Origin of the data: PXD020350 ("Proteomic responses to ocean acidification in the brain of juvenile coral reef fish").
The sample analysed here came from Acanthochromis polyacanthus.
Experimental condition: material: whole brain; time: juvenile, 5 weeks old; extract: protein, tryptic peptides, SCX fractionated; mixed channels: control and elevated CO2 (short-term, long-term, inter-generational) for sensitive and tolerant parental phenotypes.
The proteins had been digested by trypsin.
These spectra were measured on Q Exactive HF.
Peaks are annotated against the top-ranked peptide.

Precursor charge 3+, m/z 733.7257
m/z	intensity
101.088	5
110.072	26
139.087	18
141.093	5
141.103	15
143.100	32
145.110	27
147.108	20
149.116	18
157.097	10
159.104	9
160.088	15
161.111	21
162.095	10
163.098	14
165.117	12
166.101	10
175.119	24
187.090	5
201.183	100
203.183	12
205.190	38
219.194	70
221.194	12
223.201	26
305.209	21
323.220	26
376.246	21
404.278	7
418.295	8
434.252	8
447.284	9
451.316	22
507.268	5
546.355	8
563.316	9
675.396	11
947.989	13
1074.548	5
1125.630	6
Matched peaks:
ion	m/z
immonium H	110.072
y1	175.119
whole tag	305.209
b1	376.246
b2	447.284
y4	507.268
b3	546.355
y7²⁺	563.316
b4	675.396
b7	1074.548
y7	1125.630
Assignment: [iTRAQ8plex]-AAVEHFDGK[iTRAQ8plex]EFQGR [firm]
Monoisotopic mass: 2198.1694 Da
Precursor error: -6.4 ppm
Intensity explained: 20%